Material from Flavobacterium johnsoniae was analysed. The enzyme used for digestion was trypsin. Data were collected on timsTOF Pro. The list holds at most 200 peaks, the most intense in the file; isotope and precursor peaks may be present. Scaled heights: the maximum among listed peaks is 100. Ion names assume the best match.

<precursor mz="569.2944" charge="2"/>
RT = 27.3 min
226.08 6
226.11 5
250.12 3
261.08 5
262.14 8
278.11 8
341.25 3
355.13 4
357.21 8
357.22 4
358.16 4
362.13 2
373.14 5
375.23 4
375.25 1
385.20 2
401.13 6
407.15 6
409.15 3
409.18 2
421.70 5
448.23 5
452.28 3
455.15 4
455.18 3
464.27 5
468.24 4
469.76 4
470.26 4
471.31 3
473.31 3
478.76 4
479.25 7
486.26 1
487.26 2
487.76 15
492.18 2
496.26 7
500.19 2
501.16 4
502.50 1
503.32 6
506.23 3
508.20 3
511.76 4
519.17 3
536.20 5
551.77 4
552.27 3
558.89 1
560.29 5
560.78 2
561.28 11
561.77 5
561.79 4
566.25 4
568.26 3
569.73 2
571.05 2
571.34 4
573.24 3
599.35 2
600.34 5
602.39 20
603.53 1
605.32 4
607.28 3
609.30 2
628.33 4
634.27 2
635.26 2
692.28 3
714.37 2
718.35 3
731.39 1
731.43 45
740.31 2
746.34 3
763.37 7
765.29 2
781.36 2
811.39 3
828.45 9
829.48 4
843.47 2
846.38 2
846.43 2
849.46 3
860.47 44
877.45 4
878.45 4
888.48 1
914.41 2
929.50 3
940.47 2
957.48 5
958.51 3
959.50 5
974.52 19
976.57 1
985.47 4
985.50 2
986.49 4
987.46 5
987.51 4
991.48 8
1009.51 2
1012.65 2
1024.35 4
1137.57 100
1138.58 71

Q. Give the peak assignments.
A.
* 262.14 = y2 +DK
* 375.23 = y3 +I
* 503.32 = y4 +K
* 602.39 = y5 +V
* 731.43 = y6 +E
* 860.47 = y7 +E
* 974.52 = y8 +N
* 487.76 = y8(2+)
* 278.11 = b2 +YN
* 536.20 = b4 +EE
* 635.26 = b5 +V
* 763.37 = b6 +K
* 991.48 = b8 +ID
* 357.21 = y3-H2O
* 957.48 = y8-NH3
* 478.76 = y8-H2O(2+)
* 479.25 = y8-NH3(2+)
* 261.08 = b2-NH3
* 519.17 = b4-NH3
* 746.34 = b6-NH3
* 250.12 = a2
* 508.20 = a4
* 560.29 = precursor-H2O(2+)
* 560.78 = precursor-NH3(2+)
* 1137.57 = precursor
* 341.25 = internal-VKI
* 358.16 = internal-EEV
* 373.14 = internal-NEE
* 1138.58 = precursor isotope

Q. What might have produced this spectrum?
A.
1. YNEEVKIDK | 99%

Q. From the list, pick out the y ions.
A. y2, y3, y4, y5, y6, y7 and y8.